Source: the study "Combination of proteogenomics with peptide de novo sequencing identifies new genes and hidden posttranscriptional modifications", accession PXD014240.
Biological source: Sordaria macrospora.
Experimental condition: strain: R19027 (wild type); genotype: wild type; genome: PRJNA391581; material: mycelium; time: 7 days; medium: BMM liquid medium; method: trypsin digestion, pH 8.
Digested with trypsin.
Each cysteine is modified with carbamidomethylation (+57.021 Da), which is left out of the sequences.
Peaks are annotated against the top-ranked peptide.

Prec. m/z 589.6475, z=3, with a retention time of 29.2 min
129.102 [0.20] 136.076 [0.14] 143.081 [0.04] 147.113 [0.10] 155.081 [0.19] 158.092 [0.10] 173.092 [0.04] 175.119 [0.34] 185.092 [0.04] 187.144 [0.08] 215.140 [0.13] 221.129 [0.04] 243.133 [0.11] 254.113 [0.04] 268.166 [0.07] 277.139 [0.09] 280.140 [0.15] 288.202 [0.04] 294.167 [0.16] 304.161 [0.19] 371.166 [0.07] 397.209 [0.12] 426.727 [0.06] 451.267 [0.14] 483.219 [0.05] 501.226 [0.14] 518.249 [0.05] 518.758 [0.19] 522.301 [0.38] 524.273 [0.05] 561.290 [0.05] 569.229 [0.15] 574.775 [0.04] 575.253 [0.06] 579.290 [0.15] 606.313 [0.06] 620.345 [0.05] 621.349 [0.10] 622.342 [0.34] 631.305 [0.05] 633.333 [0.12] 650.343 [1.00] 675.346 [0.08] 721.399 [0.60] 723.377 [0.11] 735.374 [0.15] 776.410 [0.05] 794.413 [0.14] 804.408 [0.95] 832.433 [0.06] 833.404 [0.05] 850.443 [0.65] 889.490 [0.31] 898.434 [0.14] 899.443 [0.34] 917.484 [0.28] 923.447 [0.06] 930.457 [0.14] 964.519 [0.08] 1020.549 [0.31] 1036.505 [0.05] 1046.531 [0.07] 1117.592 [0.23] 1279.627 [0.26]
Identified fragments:
y1	175.119
y2	288.202
y3	451.267
y4	522.301
y6	721.399
y7	850.443
y9	1020.549
b2	294.167
b5	579.290
b6	650.343
b8	804.408
b9	917.484
b10	1046.531
b11	1117.592
y1-NH3	158.092
y5-NH3	633.333
y7-H2O	832.433
y7-NH3	833.404
b2-NH3	277.139
b5-H2O	561.290
a6	622.342
a8	776.410
internal PG	155.081
internal TA	173.092
internal PS	185.092
internal LE-CO	215.140
internal LE	243.133
internal PGL	268.166
internal PGLE	397.209
imm Y	136.076
Proposed peptide: HRPSTAPGLEAQAYLR
Match probability: 99%
Modified residues: none; Explained intensity: 65%; Cleavages seen: 12 of 15; Source protein: HECT-type E3 ubiquitin transferase (SMACR_06263, A0A8S8ZDN5); Residues: 1889-1904; Observed mass: 1765.921 Da